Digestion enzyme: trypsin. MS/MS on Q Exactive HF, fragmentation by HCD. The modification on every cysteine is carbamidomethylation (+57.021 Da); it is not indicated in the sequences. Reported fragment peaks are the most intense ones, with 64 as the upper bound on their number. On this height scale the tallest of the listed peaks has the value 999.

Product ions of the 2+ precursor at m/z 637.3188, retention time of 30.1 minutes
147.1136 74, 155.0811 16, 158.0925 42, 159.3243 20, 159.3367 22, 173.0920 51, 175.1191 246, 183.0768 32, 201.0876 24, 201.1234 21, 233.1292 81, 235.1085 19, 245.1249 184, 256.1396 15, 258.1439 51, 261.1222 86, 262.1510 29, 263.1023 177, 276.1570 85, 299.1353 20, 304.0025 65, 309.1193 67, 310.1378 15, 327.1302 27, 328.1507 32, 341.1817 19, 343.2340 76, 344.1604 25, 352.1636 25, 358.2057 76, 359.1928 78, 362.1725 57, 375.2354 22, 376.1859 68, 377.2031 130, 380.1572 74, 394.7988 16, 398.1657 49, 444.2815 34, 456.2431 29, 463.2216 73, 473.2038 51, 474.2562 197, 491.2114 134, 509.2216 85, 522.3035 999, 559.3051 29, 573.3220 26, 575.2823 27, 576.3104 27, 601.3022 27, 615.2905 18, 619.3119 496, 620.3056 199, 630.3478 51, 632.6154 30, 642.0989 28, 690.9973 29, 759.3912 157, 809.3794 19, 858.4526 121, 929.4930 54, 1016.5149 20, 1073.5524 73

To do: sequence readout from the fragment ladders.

At charge 2+, a precursor m/z of 637.3188 gives a neutral mass of 1272.623 Da.

y series, reading in from the C-terminus, initial value water plus a proton (19.018):
y1 147.1136: +128.0958 = K
y3 343.2340: +196.1204 = a gap (could be P + V, in either order)
y4 444.2815: +101.0475 = T
y5 559.3051: +115.0236 = D
y6 630.3478: +71.0427 = A
y7 759.3912: +129.0434 = E
y8 858.4526: +99.0614 = V
y9 929.4930: +71.0404 = A
y10 1016.5149: +87.0219 = S
y11 1073.5524: +57.0375 = G
From the last y ion up to MH+: 200.08 = a gap (could be A + E, in either order)

Together the steps give [200.08 Da]GSAVEADT[196.1204 Da]K, with each open stretch written as its mass.

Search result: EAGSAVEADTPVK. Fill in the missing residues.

The gap of 200.08 is EA, calculated 200.080.
The gap of 196.1204 is PV, calculated 196.121.
Whole peptide: calculated 1272.620 Da, measured 1272.623.

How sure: 0.99
Peak assignments: 147.1136: y1, 343.2340: y3, 444.2815: y4, 559.3051: y5, 630.3478: y6, 759.3912: y7, 858.4526: y8, 929.4930: y9, 1016.5149: y10, 1073.5524: y11, 201.0876: b2, 456.2431: y9-H2O^2, 183.0768: b2-H2O, 327.1302: b4-H2O, 398.1657: b5-H2O, 173.0920: a2